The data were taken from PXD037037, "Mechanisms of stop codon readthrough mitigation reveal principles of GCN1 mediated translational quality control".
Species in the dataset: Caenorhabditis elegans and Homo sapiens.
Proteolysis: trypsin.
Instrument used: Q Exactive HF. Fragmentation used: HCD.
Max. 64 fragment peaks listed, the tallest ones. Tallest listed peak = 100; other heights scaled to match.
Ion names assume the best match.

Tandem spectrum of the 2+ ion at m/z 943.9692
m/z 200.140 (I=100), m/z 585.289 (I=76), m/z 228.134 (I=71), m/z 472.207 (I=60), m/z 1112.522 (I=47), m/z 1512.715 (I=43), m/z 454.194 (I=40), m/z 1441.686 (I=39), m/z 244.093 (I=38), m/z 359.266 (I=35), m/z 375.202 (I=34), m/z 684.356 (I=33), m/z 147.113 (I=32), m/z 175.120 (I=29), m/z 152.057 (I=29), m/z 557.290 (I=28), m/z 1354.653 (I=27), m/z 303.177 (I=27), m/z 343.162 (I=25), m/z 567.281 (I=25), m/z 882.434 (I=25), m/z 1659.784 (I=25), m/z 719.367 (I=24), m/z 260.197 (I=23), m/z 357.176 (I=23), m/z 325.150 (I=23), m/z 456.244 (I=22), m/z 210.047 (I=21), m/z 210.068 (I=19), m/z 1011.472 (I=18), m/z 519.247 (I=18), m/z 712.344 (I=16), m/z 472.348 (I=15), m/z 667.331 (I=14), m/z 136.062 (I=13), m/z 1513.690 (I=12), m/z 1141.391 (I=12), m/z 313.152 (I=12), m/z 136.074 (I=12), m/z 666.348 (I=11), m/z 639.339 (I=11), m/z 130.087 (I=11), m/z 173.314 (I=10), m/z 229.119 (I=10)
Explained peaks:
mz,ion
136.074,imm(Y)
175.120,y1+
200.140,a2+
228.134,b2+
303.177,y2+
375.202,b3+
519.247,y4+
712.344,y12-H2O++
719.367,y6+
882.434,y7+
1011.472,y8+
1112.522,y9+
1354.653,y11+
1441.686,y12+
1512.715,y13+
1659.784,y14+
What it could be:
  NIFASGK[Carbamidomethyl]TEYTVSEQR 75%
Observed mass: 1885.924 Da